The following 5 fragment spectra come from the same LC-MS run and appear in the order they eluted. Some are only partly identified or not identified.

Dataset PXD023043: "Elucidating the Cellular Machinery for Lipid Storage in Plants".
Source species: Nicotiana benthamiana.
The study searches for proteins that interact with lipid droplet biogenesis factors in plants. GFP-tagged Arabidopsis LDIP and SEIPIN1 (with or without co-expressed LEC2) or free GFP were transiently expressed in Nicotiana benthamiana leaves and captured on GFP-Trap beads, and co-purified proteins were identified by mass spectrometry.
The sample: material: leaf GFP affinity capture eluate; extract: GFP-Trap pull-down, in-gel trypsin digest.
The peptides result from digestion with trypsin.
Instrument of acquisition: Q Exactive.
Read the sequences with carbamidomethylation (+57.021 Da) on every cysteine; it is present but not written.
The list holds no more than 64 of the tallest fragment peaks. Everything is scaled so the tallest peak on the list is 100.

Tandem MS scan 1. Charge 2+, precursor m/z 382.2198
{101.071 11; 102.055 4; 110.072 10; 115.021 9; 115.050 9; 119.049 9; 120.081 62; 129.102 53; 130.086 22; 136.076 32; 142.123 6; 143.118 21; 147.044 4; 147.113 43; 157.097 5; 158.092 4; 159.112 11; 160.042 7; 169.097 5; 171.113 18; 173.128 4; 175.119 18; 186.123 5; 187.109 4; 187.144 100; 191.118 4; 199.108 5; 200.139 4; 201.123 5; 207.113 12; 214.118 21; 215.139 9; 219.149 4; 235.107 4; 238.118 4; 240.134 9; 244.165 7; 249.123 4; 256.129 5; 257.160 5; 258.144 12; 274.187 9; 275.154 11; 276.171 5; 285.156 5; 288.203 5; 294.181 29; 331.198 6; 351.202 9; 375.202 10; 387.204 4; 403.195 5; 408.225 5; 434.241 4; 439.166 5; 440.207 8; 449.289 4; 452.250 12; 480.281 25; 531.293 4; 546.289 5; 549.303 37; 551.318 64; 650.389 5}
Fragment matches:
y1 +K 147.113
y2 +F 294.181
y3 +G 351.202
y4 +T 452.250
y5 +P 549.303
y5++ 275.154
b2 +TI 215.139
y1-H2O 129.102
y1-NH3 130.086
y2-H2O 276.171
y4-H2O 434.241
y5-H2O 531.293
a2 187.144
internal PTG-H2O 238.118
internal PTG 256.129
internal PTGF 403.195
immonium F 120.081
Call: TIPTGFK
Posterior probability: 90%

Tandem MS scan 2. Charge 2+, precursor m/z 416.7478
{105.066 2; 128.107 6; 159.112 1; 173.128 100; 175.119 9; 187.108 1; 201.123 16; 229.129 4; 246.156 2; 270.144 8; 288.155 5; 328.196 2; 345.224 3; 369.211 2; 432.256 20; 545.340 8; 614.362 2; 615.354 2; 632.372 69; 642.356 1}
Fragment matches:
y1 +R 175.119
y2 +A 246.156
y3 +V 345.224
y4 +S 432.256
y5 +I 545.340
y6 +S 632.372
b2 +SI 201.123
b3 +S 288.155
y2-NH3 229.129
y3-NH3 328.196
y6-H2O 614.362
b3-H2O 270.144
a2 173.128
internal SV-CO 159.112
internal SV 187.108
Call: SISISVAR
Posterior probability: 95%

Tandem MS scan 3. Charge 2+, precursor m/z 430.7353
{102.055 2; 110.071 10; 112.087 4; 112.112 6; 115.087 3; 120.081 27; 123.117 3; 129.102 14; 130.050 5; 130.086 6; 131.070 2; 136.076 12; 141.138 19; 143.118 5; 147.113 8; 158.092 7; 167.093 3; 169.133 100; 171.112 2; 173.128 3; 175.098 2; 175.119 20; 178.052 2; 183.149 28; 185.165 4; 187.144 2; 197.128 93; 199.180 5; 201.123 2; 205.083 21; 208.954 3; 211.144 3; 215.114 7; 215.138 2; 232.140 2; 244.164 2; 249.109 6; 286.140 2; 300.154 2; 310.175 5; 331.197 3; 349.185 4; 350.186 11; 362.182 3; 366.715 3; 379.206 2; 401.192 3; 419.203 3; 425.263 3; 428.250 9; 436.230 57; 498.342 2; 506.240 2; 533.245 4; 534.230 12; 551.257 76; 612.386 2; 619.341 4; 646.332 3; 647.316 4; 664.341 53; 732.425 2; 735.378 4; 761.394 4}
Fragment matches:
y1 +R 175.119
y3 +FN 436.230
y5 +EV 664.341
y6 +P 761.394
b2 +VP 197.128
y1-NH3 158.092
y3-NH3 419.203
y5-H2O 646.332
y5-NH3 647.316
a2 169.133
immonium E 102.055
immonium R-NH3 112.087
immonium F 120.081
Call: VPEVFNR
Posterior probability: 30%

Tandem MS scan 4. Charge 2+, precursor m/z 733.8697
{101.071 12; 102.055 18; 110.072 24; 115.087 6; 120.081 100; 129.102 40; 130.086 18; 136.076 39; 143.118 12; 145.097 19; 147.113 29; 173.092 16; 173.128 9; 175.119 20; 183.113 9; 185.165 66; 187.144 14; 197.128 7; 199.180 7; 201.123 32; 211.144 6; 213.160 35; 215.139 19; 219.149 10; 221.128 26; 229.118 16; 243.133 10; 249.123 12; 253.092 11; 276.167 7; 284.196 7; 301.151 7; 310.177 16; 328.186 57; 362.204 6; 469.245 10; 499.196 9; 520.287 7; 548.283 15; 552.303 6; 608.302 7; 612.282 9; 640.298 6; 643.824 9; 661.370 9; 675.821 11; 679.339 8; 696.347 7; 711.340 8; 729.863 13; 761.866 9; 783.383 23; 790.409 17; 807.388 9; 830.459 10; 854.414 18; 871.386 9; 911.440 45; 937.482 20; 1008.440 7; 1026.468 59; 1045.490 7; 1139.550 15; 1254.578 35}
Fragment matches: none
Call: unassigned

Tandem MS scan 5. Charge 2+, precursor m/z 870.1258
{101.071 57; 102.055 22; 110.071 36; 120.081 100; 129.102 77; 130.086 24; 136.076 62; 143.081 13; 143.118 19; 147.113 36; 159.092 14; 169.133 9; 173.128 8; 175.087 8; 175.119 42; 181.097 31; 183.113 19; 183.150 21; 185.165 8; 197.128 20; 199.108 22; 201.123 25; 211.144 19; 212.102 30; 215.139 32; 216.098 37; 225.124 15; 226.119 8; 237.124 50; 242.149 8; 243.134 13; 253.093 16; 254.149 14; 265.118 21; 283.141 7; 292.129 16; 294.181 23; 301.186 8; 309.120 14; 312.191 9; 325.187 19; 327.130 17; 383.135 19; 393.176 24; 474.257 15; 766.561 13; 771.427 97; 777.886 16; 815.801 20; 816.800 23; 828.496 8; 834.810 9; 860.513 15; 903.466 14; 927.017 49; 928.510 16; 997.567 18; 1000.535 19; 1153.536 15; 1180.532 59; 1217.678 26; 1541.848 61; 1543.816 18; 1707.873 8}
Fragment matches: none
Call: no reliable match